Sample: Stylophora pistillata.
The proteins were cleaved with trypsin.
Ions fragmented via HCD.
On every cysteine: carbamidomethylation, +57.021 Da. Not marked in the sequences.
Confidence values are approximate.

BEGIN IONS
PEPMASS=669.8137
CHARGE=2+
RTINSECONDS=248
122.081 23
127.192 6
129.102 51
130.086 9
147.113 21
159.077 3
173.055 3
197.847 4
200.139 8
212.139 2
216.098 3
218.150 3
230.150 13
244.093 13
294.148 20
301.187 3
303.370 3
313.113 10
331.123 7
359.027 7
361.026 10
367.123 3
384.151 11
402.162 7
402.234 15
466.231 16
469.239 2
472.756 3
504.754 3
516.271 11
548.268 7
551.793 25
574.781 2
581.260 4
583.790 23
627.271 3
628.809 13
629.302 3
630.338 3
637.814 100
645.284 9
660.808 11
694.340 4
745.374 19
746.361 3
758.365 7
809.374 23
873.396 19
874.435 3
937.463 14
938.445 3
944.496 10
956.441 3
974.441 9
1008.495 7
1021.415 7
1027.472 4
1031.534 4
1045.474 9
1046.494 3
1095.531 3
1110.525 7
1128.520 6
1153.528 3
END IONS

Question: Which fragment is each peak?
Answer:
m/z 129.102: y1-18
m/z 130.086: y1-17
m/z 147.113: y1
m/z 159.077: int AS
m/z 173.055: b2
m/z 200.139: int AK
m/z 216.098: a3
m/z 230.150: y2-64
m/z 244.093: b3
m/z 294.148: y2
m/z 301.187: y3-64
m/z 313.113: b4-18
m/z 331.123: b4
m/z 384.151: b5-18
m/z 402.162: b5
m/z 402.234: y4-64
m/z 466.231: y4
m/z 469.239: y8(2+)
m/z 472.756: y9-64(2+)
m/z 504.754: y9(2+)
m/z 516.271: y10-64(2+)
m/z 548.268: y10(2+)
m/z 551.793: y11-64(2+)
m/z 574.781: y11-18(2+)
m/z 581.260: y5
m/z 583.790: y11(2+)
m/z 627.271: b7-18
m/z 637.814: prec-64(2+)
m/z 645.284: b7
m/z 660.808: prec-18(2+)
m/z 694.340: y6
m/z 745.374: y7-64
m/z 758.365: b8
m/z 809.374: y7
m/z 873.396: b9
m/z 937.463: y8
m/z 944.496: y9-64
m/z 956.441: b10-18
m/z 974.441: b10
m/z 1008.495: y9
m/z 1027.472: b11-18
m/z 1031.534: y10-64
m/z 1045.474: b11
m/z 1095.531: y10
m/z 1128.520: b12-64

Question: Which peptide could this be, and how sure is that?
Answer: GDASAKDIDTAM[Oxidation]K 99%

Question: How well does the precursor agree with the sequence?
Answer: The error is -0.3 ppm relative to the theoretical m/z of 669.8139.

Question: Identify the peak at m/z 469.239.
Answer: m/z 469.239 is assigned as y8(2+), that is, the last 8 residues (KDIDTAMK), charge 2+.